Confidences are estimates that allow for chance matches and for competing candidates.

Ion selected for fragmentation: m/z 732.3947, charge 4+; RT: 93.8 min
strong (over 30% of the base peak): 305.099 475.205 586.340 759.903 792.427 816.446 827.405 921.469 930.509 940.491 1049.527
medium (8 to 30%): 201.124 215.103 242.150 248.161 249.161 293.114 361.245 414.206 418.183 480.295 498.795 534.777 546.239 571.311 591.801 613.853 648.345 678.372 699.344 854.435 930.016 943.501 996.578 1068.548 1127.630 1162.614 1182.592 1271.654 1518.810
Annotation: 248.161 -> y2; 361.245 -> y3; 996.578 -> y8; 498.795 -> y8 2+; 1127.630 -> y9; 613.853 -> y10 2+; 678.372 -> y11 2+; 1518.810 -> y12; 759.903 -> y12 2+; 816.446 -> y13 2+; 930.016 -> y15 2+; 215.103 -> b2; 699.344 -> b6; 827.405 -> b7; 414.206 -> b7 2+; 940.491 -> b8; 1068.548 -> b9; 534.777 -> b9 2+; 1182.592 -> b10; 591.801 -> b10 2+; 648.345 -> b11 2+; 242.150 -> int. LQ; 293.114 -> int. YE
Peptide: VDAYHLQLQNLLYEVMHLQKEITK
ID confidence: 0.99
Could also be: none close
Chemical formula: C133H212N34O38S | Calculated monoisotopic mass: 2925.5422 Da | Error: +2.5 ppm | Backbone bonds with an ion: 14 of 23 | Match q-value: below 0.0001 | Source protein: THO complex subunit 5 homolog (Thoc5, Q8BKT7) | Taxon: Mus musculus | Precursor neutral mass: 2925.550 Da | Residues whose order the peaks leave open: V1-D2, A3-L6, H17-E21, T23-K24

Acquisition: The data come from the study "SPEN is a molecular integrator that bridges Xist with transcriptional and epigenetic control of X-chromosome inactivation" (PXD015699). Sample: Mus musculus. The sample: material: nuclear extract; extract: GFP-trap immunoprecipitate. Protein digestion was performed with trypsin. Spectra were acquired by HCD fragmentation; the instrument was Q Exactive HF-X.